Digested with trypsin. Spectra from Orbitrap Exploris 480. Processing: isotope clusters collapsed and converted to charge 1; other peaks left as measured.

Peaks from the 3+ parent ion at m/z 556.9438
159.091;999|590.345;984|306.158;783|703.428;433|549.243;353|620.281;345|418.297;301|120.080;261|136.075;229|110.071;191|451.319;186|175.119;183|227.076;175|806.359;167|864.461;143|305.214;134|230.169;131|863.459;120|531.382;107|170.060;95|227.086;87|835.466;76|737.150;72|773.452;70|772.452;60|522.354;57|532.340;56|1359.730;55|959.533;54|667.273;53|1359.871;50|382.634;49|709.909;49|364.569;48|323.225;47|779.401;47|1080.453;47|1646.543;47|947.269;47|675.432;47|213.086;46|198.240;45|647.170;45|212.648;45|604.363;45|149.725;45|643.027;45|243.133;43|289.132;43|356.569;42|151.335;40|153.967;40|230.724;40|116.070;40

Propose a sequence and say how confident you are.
{"[TMTpro]-IGDLC[Carbamidomethyl]WAAGDMR": "secure"}

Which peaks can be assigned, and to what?
159.091 imm. W
175.119 y1
289.132 y2-17
305.214 intact tag
306.158 y2
418.297 b1
549.243 y5
590.345 b3
620.281 y6
675.432 a4
703.428 b4
806.359 y7
835.466 a5
863.459 b5

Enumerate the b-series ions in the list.
b1, b3, b4 and b5.